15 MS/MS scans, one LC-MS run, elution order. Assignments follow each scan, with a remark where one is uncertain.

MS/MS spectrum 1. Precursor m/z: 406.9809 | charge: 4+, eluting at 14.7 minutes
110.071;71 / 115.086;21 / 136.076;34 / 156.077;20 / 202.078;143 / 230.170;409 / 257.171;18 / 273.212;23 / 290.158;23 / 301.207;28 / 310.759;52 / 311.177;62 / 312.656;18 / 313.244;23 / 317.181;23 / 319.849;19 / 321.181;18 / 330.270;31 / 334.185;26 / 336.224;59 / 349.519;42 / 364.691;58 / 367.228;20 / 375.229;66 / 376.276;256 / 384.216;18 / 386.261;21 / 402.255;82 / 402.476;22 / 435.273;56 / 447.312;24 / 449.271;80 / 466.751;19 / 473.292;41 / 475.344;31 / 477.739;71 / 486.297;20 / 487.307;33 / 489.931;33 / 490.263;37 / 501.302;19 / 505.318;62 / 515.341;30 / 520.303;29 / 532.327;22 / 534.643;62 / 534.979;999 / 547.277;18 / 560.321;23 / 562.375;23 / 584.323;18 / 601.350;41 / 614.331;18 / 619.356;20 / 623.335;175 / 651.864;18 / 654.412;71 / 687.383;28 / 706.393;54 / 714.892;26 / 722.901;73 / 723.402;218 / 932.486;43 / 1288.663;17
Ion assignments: none
Plausible peptides: unassigned
Neutral mass: 1623.894 Da

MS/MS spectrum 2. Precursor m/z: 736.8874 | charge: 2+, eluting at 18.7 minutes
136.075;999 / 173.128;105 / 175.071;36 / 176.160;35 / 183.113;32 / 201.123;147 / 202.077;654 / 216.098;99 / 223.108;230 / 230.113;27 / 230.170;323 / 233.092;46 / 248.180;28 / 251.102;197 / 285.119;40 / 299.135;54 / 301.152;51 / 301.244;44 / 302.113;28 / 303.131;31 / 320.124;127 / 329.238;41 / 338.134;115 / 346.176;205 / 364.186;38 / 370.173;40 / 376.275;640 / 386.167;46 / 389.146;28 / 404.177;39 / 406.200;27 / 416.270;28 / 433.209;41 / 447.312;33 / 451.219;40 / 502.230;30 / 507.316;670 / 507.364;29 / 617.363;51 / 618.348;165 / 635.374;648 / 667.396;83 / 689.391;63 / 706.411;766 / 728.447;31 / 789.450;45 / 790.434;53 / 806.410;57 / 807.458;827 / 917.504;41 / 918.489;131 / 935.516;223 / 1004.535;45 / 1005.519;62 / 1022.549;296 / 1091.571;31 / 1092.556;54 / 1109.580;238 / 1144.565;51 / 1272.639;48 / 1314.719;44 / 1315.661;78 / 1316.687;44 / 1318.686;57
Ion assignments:
| m/z | ion |
|---|---|
| 136.08 | imm(Y) |
| 173.13 | a_2 |
| 175.07 | internal SS |
| 183.11 | b_2-H2O |
| 201.12 | b_2 |
| 216.10 | internal SQ |
| 223.11 | internal SY-CO |
| 230.11 | internal QT |
| 230.17 | intact tag |
| 233.09 | internal SY-H2O |
| 251.10 | internal SY |
| 285.12 | internal SSQ-H2O |
| 301.15 | internal QTA |
| 303.13 | internal SSQ |
| 320.12 | internal SYS-H2O |
| 338.13 | internal SYS |
| 346.18 | b_3-H2O |
| 364.19 | b_3 |
| 376.28 | y_1 |
| 404.18 | internal SSQT |
| 433.21 | b_4-H2O |
| 451.22 | b_4 |
| 507.32 | y_2 |
| 617.36 | y_3-H2O |
| 618.35 | y_3-NH3 |
| 635.37 | y_3 |
| 689.39 | y_4-NH3 |
| 706.41 | y_4 |
| 789.45 | y_5-H2O |
| 790.43 | y_5-NH3 |
| 807.46 | y_5 |
| 917.50 | y_6-H2O |
| 918.49 | y_6-NH3 |
| 935.52 | y_6 |
| 1004.54 | y_7-H2O |
| 1005.52 | y_7-NH3 |
| 1022.55 | y_7 |
| 1091.57 | y_8-H2O |
| 1092.56 | y_8-NH3 |
| 1109.58 | y_8 |
| 1272.64 | y_9 |
Plausible peptides:
  LSYSSQTAQMK(+229.16): 99%
Theoretical neutral mass: 1471.7544 Da
Protein: DUF6261 family protein (QX233_15585, A0AAJ1VLK4)
Neutral mass: 1471.760 Da
Order taken from the database: L1-S2

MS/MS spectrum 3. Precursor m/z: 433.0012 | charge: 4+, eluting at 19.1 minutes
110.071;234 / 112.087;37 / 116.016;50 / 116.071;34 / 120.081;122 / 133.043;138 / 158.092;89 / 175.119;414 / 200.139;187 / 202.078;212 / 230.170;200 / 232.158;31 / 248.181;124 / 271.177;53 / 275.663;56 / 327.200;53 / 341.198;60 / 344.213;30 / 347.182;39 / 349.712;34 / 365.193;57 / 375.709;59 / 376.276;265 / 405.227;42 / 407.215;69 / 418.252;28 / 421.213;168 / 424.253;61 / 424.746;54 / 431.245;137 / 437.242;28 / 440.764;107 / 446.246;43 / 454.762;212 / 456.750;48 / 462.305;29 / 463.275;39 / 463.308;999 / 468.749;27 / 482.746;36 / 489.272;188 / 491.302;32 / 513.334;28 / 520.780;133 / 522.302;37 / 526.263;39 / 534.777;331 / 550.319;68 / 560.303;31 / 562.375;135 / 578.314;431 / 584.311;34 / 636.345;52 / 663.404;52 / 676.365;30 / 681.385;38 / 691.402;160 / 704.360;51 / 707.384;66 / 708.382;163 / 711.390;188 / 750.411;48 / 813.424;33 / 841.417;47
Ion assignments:
| m/z | ion |
|---|---|
| 110.07 | imm(H) |
| 133.04 | imm(C(cam)) |
| 230.17 | intact tag |
| 232.16 | y_2++ |
| 344.21 | b_1 |
| 376.28 | y_1 |
| 405.23 | b_6++ |
| 446.25 | b_7-NH3++ |
| 454.76 | b_7++ |
| 463.31 | y_2 |
| 526.26 | b_8-NH3++ |
| 534.78 | b_8++ |
| 562.38 | y_3 |
| 584.31 | b_9++ |
Plausible peptides:
  (+229.16)-NIHASGVC(+57.02)VVSK(+229.16): 98%
Theoretical neutral mass: 1727.9758 Da
Neutral mass: 1727.976 Da
Order taken from the database: I2-G6

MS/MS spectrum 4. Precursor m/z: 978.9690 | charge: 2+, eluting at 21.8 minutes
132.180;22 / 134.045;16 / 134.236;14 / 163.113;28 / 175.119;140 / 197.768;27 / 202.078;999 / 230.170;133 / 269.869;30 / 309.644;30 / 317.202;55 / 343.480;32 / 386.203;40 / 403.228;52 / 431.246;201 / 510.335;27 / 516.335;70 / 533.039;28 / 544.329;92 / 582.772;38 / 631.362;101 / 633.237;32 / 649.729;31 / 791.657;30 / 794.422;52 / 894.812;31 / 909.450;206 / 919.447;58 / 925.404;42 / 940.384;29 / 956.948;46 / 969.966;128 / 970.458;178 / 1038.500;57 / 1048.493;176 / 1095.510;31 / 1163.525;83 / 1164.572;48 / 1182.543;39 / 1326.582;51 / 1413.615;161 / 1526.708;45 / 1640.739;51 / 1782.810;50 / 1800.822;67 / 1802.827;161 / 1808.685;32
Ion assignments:
| m/z | ion |
|---|---|
| 175.12 | y_1 |
| 230.17 | intact tag |
| 317.20 | b_1 |
| 544.33 | y_4 |
| 631.36 | y_5 |
| 794.42 | y_6 |
| 969.97 | prec-H2O++ |
| 970.46 | prec-NH3++ |
| 1163.53 | b_9 |
| 1326.58 | b_10 |
| 1413.62 | b_11 |
| 1640.74 | y_14 |
| 1782.81 | b_14 |
Plausible peptides:
  (+229.16)-SWSAGENDSYSRNVR: 45%
  another sequence or form: 55%
Neutral mass: 1955.923 Da

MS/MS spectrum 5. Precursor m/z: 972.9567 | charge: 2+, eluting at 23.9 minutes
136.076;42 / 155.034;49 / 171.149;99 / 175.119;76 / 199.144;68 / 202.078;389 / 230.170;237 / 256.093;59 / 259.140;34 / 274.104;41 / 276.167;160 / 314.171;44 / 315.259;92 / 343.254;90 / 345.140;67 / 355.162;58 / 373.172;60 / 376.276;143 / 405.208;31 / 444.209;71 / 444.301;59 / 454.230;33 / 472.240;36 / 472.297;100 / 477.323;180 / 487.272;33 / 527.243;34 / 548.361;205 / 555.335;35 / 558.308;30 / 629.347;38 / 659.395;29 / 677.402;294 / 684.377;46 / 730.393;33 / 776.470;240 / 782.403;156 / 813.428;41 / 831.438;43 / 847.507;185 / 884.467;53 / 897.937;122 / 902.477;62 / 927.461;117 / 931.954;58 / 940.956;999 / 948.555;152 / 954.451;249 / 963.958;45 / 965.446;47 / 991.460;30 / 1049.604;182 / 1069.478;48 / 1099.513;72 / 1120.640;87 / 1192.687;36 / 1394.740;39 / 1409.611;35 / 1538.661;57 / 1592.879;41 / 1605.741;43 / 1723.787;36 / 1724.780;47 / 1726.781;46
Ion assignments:
| m/z | ion |
|---|---|
| 136.08 | imm(Y) |
| 175.12 | y_1 |
| 230.17 | intact tag |
| 259.14 | y_2-NH3 |
| 276.17 | y_2 |
| 315.26 | a_1 |
| 343.25 | b_1 |
| 405.21 | y_3 |
| 444.30 | a_2 |
| 472.30 | b_2 |
| 555.34 | b_3-CH4SO |
| 684.38 | b_4-CH4SO |
| 782.40 | y_6 |
| 927.46 | b_6-CH4SO |
| 940.96 | prec-CH4SO++ |
| 954.45 | y_8 |
| 963.96 | prec-H2O++ |
| 991.46 | b_6 |
| 1069.48 | y_9 |
| 1099.51 | b_8-CH4SO |
| 1409.61 | b_10-H2O |
| 1538.66 | y_13-CH4SO |
| 1605.74 | b_12-CH4SO |
Plausible peptides:
  (+229.16)-IEM(+15.99)EQN(+0.98)GDTYIETR: 50%
  (+229.16)-LEM(+15.99)EQN(+0.98)GDTYIETR: 50%
Neutral mass: 1943.899 Da

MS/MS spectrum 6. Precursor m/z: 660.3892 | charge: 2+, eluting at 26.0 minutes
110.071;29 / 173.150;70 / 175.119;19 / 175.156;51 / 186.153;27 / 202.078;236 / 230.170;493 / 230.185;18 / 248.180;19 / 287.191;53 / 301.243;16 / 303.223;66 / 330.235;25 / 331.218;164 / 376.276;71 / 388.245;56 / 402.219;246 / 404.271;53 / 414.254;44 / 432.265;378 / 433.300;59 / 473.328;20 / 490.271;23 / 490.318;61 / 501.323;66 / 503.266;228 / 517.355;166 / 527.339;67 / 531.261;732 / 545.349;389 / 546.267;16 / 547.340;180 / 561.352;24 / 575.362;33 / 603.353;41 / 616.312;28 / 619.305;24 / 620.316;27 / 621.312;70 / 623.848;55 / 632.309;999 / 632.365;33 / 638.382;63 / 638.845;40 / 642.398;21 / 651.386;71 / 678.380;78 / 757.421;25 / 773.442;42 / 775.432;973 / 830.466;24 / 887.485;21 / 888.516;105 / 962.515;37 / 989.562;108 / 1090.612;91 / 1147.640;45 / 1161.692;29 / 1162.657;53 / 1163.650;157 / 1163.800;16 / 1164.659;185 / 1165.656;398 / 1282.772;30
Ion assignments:
| m/z | ion |
|---|---|
| 230.17 | intact tag |
| 303.22 | a_1 |
| 331.22 | b_1 |
| 376.28 | y_1 |
| 404.27 | a_2 |
| 414.25 | b_2-H2O |
| 432.27 | b_2 |
| 433.30 | y_2 |
| 490.32 | y_3 |
| 517.36 | a_3 |
| 527.34 | b_3-H2O |
| 545.35 | b_3 |
| 547.34 | y_4 |
| 642.40 | b_4 |
| 651.39 | prec-H2O++ |
| 678.38 | y_5 |
| 773.44 | b_5 |
| 775.43 | y_6 |
| 830.47 | b_6 |
| 887.49 | b_7 |
| 888.52 | y_7 |
| 989.56 | y_8 |
Plausible peptides:
  (+229.16)-TTLPMGGGK(+229.16): 99%
Theoretical neutral mass: 1318.7685 Da
Neutral mass: 1318.764 Da
Cleavage: one end was not made by the enzyme
Order taken from the database: none

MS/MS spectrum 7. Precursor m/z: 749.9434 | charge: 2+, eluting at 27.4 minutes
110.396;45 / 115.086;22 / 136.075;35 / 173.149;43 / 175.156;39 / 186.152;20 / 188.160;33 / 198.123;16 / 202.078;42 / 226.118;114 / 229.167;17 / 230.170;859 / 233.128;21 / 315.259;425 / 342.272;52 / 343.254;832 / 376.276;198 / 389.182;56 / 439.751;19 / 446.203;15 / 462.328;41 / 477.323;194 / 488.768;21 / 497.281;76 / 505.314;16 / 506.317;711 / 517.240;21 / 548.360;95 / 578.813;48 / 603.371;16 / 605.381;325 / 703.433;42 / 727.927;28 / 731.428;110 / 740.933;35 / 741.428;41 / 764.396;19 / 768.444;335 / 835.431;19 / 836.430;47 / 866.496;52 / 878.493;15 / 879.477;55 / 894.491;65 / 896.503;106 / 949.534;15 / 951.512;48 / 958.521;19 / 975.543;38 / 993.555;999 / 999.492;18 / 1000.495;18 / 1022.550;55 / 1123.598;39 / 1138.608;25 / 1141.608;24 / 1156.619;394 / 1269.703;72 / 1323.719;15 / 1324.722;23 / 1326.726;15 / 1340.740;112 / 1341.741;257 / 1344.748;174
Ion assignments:
| m/z | ion |
|---|---|
| 136.08 | imm(Y) |
| 198.12 | internal PQ-CO |
| 226.12 | internal PQ |
| 230.17 | intact tag |
| 315.26 | a_1 |
| 343.25 | b_1 |
| 376.28 | y_1 |
| 389.18 | internal YPQ |
| 439.75 | y_6-H2O++ |
| 446.20 | internal PQYG |
| 477.32 | y_2 |
| 488.77 | y_7-NH3++ |
| 497.28 | y_7++ |
| 506.32 | b_2 |
| 517.24 | internal PQYGA |
| 548.36 | y_3 |
| 578.81 | y_8++ |
| 603.37 | b_3 |
| 605.38 | y_4 |
| 703.43 | a_4 |
| 731.43 | b_4 |
| 740.93 | prec-H2O++ |
| 741.43 | prec-NH3++ |
| 768.44 | y_5 |
| 866.50 | a_5 |
| 878.49 | y_6-H2O |
| 879.48 | y_6-NH3 |
| 894.49 | b_5 |
| 896.50 | y_6 |
| 951.51 | b_6 |
| 975.54 | y_7-H2O |
| 993.56 | y_7 |
| 1022.55 | b_7 |
| 1123.60 | b_8 |
| 1138.61 | y_8-H2O |
| 1156.62 | y_8 |
Plausible peptides:
  (+229.16)-IYPQYGATK(+229.16): 90%
Theoretical neutral mass: 1497.8597 Da
Neutral mass: 1497.872 Da
Order taken from the database: none

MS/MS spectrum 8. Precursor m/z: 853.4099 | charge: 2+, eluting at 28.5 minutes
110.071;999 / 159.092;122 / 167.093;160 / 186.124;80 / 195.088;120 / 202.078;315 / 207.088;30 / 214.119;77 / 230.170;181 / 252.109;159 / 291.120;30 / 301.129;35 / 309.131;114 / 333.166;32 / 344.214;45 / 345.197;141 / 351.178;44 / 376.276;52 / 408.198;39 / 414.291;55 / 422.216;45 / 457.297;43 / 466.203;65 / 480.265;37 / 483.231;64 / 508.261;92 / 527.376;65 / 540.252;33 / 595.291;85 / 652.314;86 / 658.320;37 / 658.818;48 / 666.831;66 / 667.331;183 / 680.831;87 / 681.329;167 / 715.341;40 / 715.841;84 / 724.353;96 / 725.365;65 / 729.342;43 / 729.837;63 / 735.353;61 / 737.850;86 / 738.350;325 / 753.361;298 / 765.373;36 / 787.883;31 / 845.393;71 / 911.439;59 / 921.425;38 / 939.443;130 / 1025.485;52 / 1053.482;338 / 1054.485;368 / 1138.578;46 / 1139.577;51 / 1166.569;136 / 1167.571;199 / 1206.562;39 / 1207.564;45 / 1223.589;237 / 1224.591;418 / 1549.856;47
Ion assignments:
| m/z | ion |
|---|---|
| 110.07 | imm(H) |
| 159.09 | imm(W) |
| 167.09 | internal GH-CO |
| 195.09 | internal GH |
| 214.12 | y_2-H2O |
| 230.17 | intact tag |
| 252.11 | internal HN |
| 301.13 | internal WN |
| 309.13 | internal GHN |
| 345.20 | b_1 |
| 351.18 | internal HNV |
| 408.20 | internal GHNV |
| 422.22 | internal NLGH |
| 466.20 | y_4-NH3 |
| 480.27 | a_2 |
| 483.23 | y_4 |
| 508.26 | b_2 |
| 540.25 | y_5 |
| 595.29 | b_3 |
| 652.31 | b_4 |
| 680.83 | b_10++ |
| 725.37 | a_5 |
| 729.34 | b_11-NH3++ |
| 729.84 | b_11-NH3++ M+1 |
| 735.35 | b_5-H2O |
| 737.85 | b_11++ |
| 753.36 | b_5 |
| 921.43 | b_6-H2O |
| 939.44 | b_6 |
| 1025.49 | a_7 |
| 1053.48 | b_7 |
| 1054.49 | b_7 M+1 |
| 1138.58 | a_8 |
| 1139.58 | a_8 M+1 |
| 1166.57 | b_8 |
| 1206.56 | b_9-NH3 |
| 1207.56 | b_9-NH3 M+1 |
| 1223.59 | b_9 |
Plausible peptides:
  (+229.16)-DYSGTWNLGHNVN: 99%
Theoretical neutral mass: 1704.8059 Da
Neutral mass: 1704.805 Da
Cleavage: one end was not made by the enzyme
Order taken from the database: V12-N13

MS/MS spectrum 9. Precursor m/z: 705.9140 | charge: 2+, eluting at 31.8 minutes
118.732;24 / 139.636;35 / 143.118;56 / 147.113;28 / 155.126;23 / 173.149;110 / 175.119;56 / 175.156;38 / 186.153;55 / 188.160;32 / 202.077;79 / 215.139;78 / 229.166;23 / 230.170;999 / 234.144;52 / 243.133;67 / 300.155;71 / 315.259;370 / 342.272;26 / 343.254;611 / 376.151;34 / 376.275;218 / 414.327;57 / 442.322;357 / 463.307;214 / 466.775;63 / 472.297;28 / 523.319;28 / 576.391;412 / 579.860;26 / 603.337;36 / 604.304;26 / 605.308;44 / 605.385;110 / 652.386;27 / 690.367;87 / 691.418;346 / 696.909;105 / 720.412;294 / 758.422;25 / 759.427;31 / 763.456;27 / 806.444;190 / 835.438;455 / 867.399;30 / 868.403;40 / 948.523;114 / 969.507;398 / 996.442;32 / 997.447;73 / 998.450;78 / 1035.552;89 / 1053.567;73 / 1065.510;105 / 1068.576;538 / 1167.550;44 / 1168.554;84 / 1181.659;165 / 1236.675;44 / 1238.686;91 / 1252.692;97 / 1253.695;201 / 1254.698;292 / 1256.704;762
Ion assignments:
| m/z | ion |
|---|---|
| 230.17 | intact tag |
| 315.26 | a_1 |
| 343.25 | b_1 |
| 376.28 | y_1 |
| 414.33 | a_2 |
| 442.32 | b_2 |
| 463.31 | y_2 |
| 576.39 | y_3 |
| 605.39 | b_3 |
| 691.42 | y_4 |
| 696.91 | prec-H2O++ |
| 720.41 | b_4 |
| 806.44 | y_5 |
| 835.44 | b_5 |
| 948.52 | b_6 |
| 969.51 | y_6 |
| 1035.55 | b_7 |
| 1068.58 | y_7 |
Plausible peptides:
  (+229.16)-IVYDDLSK(+229.16): 99%
Theoretical neutral mass: 1409.8172 Da
Neutral mass: 1409.813 Da
Cleavage: one end was not made by the enzyme
Order taken from the database: none

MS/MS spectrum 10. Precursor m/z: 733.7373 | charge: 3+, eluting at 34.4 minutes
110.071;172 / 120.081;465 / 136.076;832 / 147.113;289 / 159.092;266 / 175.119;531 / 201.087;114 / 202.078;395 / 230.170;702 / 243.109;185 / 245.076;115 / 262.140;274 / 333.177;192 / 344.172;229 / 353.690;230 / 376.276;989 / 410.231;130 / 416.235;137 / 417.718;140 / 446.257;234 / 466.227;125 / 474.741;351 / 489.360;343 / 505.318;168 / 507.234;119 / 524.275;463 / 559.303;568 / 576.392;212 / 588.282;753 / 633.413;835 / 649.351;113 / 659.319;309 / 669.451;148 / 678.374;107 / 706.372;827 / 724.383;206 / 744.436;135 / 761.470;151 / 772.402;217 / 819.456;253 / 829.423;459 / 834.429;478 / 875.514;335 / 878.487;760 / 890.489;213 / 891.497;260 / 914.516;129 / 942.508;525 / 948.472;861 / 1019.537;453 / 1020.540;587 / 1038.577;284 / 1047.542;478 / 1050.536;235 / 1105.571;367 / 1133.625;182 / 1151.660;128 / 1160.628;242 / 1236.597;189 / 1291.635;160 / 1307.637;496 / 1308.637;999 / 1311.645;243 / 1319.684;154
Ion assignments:
| m/z | ion |
|---|---|
| 120.08 | imm(F) |
| 136.08 | imm(Y) |
| 230.17 | intact tag |
| 376.28 | y_1 |
| 489.36 | y_2 |
| 559.30 | b_3 |
| 576.39 | y_3 |
| 633.41 | y_4 |
| 678.37 | a_4 |
| 706.37 | b_4 |
| 761.47 | y_5 |
| 834.43 | b_5 |
| 875.51 | y_6 |
| 948.47 | b_6 |
| 1038.58 | y_7 |
| 1047.54 | b_7 |
| 1151.66 | y_8 |
| 1160.63 | b_8 |
Plausible peptides:
  (+229.16)-TNNFQNVLYNQGSLK(+229.16) selected as M+1: 99%
Theoretical neutral mass: 2197.1897 Da
Neutral mass: 2198.190 Da (M+1 peak)
Order taken from the database: T1-N3

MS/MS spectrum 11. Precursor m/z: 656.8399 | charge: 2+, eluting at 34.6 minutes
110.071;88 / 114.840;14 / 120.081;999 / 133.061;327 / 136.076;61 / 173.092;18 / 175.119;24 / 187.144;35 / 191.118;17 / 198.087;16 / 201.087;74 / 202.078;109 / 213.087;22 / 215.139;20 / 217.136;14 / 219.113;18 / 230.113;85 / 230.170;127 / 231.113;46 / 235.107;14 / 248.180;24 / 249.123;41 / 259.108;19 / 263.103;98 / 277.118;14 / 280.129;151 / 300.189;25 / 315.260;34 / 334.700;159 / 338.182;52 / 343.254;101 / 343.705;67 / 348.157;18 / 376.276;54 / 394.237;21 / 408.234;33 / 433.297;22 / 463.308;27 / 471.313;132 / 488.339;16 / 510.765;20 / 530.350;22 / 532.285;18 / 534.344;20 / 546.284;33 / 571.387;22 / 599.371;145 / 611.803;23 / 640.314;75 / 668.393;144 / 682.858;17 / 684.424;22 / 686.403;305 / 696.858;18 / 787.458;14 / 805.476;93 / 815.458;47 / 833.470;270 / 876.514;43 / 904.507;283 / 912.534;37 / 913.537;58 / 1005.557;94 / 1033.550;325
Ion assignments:
| m/z | ion |
|---|---|
| 120.08 | imm(F) |
| 133.06 | y_1 |
| 173.09 | internal AE-CO |
| 191.12 | internal FA-CO |
| 201.09 | internal AE |
| 219.11 | internal FA |
| 230.17 | intact tag |
| 235.11 | internal SF |
| 249.12 | internal EF-CO |
| 259.11 | internal EF-H2O |
| 263.10 | y_2-NH3 |
| 277.12 | internal EF |
| 280.13 | y_2 |
| 315.26 | a_1 |
| 343.25 | b_1 |
| 348.16 | internal FAE |
| 471.31 | b_2 |
| 599.37 | b_3 |
| 668.39 | b_4-H2O |
| 686.40 | b_4 |
| 805.48 | a_5 |
| 815.46 | b_5-H2O |
| 833.47 | b_5 |
| 876.51 | a_6 |
| 904.51 | b_6 |
| 1005.56 | a_7 |
| 1033.55 | b_7 |
Plausible peptides:
  (+229.16)-IQQSFAEFN: 99%
Theoretical neutral mass: 1311.6662 Da
Neutral mass: 1311.665 Da
Cleavage: one end was not made by the enzyme
Order taken from the database: none

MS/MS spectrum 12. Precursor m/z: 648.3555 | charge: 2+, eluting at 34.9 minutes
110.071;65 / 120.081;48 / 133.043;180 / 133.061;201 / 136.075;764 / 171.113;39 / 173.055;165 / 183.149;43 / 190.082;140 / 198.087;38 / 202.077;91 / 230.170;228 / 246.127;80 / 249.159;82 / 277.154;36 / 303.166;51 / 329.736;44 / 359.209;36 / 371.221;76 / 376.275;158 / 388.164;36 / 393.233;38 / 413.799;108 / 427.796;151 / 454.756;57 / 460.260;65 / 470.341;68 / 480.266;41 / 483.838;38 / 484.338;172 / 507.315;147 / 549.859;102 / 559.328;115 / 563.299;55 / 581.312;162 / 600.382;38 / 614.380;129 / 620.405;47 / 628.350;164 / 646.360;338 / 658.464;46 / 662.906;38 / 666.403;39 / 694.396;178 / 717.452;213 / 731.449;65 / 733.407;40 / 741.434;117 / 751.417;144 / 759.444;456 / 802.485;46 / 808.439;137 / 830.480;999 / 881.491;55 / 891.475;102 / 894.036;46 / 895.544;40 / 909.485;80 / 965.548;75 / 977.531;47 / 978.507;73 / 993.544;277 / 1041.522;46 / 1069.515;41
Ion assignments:
| m/z | ion |
|---|---|
| 133.06 | y_1 |
| 136.08 | imm(Y) |
| 171.11 | internal LG |
| 173.06 | y_2-NH3 |
| 190.08 | y_2 |
| 230.17 | intact tag |
| 249.16 | internal YL-CO |
| 277.15 | internal YL |
| 303.17 | y_3 |
| 359.21 | b_1 |
| 460.26 | b_2 |
| 559.33 | b_3 |
| 628.35 | b_4-H2O |
| 646.36 | b_4 |
| 731.45 | a_5 |
| 741.43 | b_5-H2O |
| 759.44 | b_5 |
| 802.49 | a_6 |
| 830.48 | b_6 |
| 965.55 | a_7 |
| 993.54 | b_7 |
Plausible peptides:
  (+229.16)-ETVSLAYLGN: 99%
Theoretical neutral mass: 1294.6972 Da
Protein: Urocanate hydratase (hutU, A0AAD0YSD7)
Neutral mass: 1294.696 Da
Cleavage: one end was not made by the enzyme
Order taken from the database: none

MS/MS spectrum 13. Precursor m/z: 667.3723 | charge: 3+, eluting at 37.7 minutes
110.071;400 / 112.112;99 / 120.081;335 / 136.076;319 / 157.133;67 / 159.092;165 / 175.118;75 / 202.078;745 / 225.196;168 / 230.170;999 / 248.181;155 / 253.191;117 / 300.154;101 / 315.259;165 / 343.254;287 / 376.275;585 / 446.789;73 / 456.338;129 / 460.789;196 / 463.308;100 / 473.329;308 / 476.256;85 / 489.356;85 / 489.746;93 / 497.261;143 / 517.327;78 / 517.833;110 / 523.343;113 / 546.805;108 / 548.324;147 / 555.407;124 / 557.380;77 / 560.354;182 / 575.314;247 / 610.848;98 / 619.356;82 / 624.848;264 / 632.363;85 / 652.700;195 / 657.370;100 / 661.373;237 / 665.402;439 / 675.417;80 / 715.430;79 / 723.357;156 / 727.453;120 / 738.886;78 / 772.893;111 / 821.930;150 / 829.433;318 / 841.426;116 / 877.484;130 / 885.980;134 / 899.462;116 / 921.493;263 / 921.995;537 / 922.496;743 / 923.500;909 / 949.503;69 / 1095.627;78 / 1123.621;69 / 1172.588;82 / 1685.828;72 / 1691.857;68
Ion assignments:
| m/z | ion |
|---|---|
| 230.17 | intact tag |
| 315.26 | a_1 |
| 343.25 | b_1 |
| 376.28 | y_1 |
| 456.34 | b_2 |
| 463.31 | y_2 |
| 555.41 | b_3 |
| 661.37 | prec-H2O+++ |
| 665.40 | y_4 |
| 715.43 | b_4 |
| 723.36 | y_11++ |
| 772.89 | y_12++ |
| 829.43 | y_13++ |
| 899.46 | y_6 |
| 1172.59 | y_9 |
Plausible peptides:
  (+229.16)-ILVC(+57.02)ISSVPDTTSK(+229.16) and a sodium ion in place of a proton (+21.982 Da), position not fixed by the fragments: 90%
Neutral mass: 1999.095 Da

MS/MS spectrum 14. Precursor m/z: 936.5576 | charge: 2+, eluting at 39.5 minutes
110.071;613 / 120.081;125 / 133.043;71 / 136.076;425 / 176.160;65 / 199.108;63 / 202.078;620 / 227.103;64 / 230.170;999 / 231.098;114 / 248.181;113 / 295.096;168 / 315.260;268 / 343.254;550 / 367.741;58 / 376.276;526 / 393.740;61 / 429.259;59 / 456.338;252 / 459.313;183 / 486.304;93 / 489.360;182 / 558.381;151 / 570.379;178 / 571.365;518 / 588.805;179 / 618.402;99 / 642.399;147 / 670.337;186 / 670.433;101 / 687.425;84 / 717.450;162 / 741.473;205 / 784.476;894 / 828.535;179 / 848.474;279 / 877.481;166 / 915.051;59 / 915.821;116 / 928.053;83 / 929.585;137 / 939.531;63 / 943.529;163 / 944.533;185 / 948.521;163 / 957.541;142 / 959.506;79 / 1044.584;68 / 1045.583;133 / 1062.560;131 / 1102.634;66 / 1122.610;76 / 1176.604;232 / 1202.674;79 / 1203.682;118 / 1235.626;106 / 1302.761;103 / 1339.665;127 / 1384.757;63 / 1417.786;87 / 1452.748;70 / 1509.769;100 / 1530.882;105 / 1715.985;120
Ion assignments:
| m/z | ion |
|---|---|
| 230.17 | intact tag |
| 315.26 | a_1 |
| 343.25 | b_1 |
| 376.28 | y_1 |
| 456.34 | b_2 |
| 489.36 | y_2 |
| 571.37 | b_3 |
| 670.43 | b_4 |
| 828.54 | y_5 |
| 928.05 | prec-NH3++ |
| 929.59 | y_6 |
| 943.53 | b_7 |
| 944.53 | b_7 M+1 |
| 1044.58 | b_8 |
| 1202.67 | y_9 |
Plausible peptides:
  (+229.16)-IIDVTGDTPVE(+14.02)IK(+229.16): 35%
  (+229.16)-IIDVTGSEPIEIK(+229.16): 5%
  another sequence or form: 60%
Neutral mass: 1871.101 Da

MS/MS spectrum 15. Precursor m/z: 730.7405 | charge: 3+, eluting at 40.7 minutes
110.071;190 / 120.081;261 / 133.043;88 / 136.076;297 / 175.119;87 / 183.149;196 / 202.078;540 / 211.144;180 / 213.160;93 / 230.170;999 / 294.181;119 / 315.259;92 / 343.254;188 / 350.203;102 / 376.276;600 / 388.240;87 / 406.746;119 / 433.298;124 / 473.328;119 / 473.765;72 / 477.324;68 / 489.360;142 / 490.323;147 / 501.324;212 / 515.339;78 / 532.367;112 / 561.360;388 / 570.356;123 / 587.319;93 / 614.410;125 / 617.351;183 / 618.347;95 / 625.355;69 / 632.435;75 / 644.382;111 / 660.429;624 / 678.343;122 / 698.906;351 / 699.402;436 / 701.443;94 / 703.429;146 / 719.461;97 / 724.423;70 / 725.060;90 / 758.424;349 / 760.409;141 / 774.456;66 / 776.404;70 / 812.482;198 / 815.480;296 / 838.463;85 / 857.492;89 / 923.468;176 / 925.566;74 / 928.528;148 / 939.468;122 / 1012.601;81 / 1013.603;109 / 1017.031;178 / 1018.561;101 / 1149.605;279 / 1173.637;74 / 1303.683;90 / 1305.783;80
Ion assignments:
| m/z | ion |
|---|---|
| 136.08 | imm(Y) |
| 175.12 | y_1 |
| 230.17 | intact tag |
| 515.34 | b_3 |
| 644.38 | b_4 |
| 725.06 | prec-NH3+++ |
| 758.42 | b_5 |
| 776.40 | y_6 |
| 857.49 | b_6 |
| 928.53 | b_7 |
| 939.47 | y_7 |
| 1149.61 | y_9 |
Plausible peptides:
  (+229.16)-TALENVALPLYYQNVPR: 90%
Theoretical neutral mass: 2189.2047 Da
Neutral mass: 2189.200 Da
Order taken from the database: T1-L3, P9-L10, Y12-P16

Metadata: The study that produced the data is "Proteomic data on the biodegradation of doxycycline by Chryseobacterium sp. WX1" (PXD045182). This one is from Chryseobacterium sp. P567. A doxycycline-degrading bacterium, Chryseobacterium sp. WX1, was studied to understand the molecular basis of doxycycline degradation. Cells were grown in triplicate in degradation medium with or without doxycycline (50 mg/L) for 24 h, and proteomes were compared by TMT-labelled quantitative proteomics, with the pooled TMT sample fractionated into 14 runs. Experimental condition: strain: WX1; material: cells; time: 24 h; medium: doxycycline degradation medium. Digestion was done with trypsin. The mass spectrometer used was Orbitrap Exploris 480, with HCD as the fragmentation method.